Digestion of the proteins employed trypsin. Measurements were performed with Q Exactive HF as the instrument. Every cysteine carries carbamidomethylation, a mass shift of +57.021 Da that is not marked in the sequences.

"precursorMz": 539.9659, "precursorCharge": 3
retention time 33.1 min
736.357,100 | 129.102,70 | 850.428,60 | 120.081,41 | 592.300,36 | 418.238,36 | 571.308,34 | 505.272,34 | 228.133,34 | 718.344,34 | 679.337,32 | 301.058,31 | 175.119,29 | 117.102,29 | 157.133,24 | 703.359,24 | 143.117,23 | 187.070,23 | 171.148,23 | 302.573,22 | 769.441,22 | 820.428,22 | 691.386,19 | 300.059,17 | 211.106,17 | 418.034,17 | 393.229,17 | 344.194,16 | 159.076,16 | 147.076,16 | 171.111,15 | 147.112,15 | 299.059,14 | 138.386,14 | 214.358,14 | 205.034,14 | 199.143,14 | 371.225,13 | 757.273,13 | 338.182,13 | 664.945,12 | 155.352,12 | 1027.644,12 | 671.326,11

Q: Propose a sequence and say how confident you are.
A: VVKEIEALGSSSGSVR (near certain)

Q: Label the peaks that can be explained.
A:
ion	m/z
y_8	736.357
y_6	592.300
y_4	418.238
y_5	505.272
y_8-H2O	718.344
y_7	679.337
y_1	175.119
a_2	171.148
b_7	769.441
y_3-NH3	344.194
b_2	199.143
int(KEI)	371.225

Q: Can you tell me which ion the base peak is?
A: m/z 736.357 corresponds to y_8, i.e. the last 8 residues (GSSSGSVR), charge 1+.

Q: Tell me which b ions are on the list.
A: b2 and b7.

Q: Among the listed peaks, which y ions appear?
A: y1, y4, y5, y6, y7 and y8.

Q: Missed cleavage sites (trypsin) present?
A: Total missed: 1 (after K3).